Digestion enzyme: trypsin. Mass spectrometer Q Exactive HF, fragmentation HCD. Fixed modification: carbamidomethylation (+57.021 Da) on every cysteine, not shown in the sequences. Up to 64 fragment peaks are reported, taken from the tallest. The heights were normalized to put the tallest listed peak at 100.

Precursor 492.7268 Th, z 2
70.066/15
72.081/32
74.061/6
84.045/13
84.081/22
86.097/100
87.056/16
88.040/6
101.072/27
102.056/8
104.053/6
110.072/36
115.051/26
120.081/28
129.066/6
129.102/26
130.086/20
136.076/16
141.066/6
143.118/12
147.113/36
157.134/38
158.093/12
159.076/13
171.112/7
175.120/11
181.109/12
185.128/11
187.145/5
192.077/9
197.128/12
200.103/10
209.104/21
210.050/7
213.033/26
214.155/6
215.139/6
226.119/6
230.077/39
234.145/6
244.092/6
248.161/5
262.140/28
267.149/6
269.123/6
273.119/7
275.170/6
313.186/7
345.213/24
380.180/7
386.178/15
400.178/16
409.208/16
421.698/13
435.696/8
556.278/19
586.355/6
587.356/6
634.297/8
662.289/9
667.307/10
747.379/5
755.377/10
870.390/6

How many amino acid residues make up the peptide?
Residues: 9.

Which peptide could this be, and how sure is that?
GGDAQFFDK, confident, 99%

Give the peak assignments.
147.113 → y1 +K
262.140 → y2 +D
409.208 → y3 +F
556.278 → y4 +F
755.377 → y6 +AQ
115.051 → b2 +GG
230.077 → b3 +D
129.102 → y1-18
130.086 → y1-17
667.307 → y5-17
87.056 → a2
244.092 → GDA internal
84.045 → imm. Q-17
84.081 → imm. K-17
88.040 → imm. D
101.072 → imm. Q
120.081 → imm. F

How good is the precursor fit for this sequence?
The error is +4.2 ppm relative to the theoretical m/z of 492.7247.

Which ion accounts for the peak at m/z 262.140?
The ion observed at m/z 262.140 is y2. It represents the last 2 residues (DK), charge 1+.

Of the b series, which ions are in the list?
b2 and b3.

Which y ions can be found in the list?
y1, y2, y3, y4 and y6.